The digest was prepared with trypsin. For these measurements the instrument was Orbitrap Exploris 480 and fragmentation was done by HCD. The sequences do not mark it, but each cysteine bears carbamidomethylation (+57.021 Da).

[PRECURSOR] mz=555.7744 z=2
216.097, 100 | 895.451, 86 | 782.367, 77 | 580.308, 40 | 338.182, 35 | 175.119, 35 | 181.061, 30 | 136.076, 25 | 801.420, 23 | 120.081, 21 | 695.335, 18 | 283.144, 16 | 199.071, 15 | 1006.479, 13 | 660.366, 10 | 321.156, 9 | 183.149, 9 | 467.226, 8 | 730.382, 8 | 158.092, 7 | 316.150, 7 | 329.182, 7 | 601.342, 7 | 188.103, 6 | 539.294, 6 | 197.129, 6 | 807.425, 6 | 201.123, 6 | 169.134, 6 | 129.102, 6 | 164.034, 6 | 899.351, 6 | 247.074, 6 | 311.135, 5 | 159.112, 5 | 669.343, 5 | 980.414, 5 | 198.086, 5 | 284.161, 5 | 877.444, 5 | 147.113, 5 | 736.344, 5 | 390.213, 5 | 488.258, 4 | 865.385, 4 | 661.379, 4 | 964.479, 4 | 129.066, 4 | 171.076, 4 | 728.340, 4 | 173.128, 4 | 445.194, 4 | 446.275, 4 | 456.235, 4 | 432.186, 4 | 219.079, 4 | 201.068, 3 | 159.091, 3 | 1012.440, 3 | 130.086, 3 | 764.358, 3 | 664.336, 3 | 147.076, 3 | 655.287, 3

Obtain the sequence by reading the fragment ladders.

The neutral mass is 1109.534 Da for the 2+ precursor at m/z 555.7744.

Start at 19.018 (water plus a proton) and follow the y series from the C-terminus:
y1 175.119: +156.101 = R
y2 338.182: +163.063 = Y
y3 467.226: +129.044 = E
y4 580.308: +113.082 = L/I
y5 695.335: +115.027 = D
y6 782.367: +87.032 = S
y7 895.451: +113.084 = L/I
Gap between the last y ion and the whole peptide (MH+): 215.09 = possibly N + T, or Q + S

b ions read from the N-terminal end; the starting point is a proton (1.007):
b2 216.097: +215.090 = possibly N + T, or Q + S
b3 329.182: +113.085 = L/I

Together the steps give (215.090 Da)LSDLEYR, with each open stretch written as its mass. Leu and Ile weigh the same, so both are written L.

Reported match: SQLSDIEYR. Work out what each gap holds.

Gap 215.090 -> SQ (215.091)
The peptide's calculated mass is 1109.535 Da.

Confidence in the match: high, 99%
Assigned peaks:
136.076,imm. Y
158.092,y1-17
173.128,internal LS-28
175.119,y1
188.103,a2
198.086,b2-18
199.071,b2-17
201.123,internal LS
216.097,b2
316.150,internal LSD
321.156,y2-17
329.182,b3
338.182,y2
445.194,internal SDIE
467.226,y3
580.308,y4
695.335,y5
764.358,y6-18
782.367,y6
877.444,y7-18
895.451,y7
1006.479,y8-17
Probably co-isolated: MDESGAMGWK [z=2] - y1 147.113, b2 247.074, y3 390.213, y7 736.344, y8 865.385, y9 980.414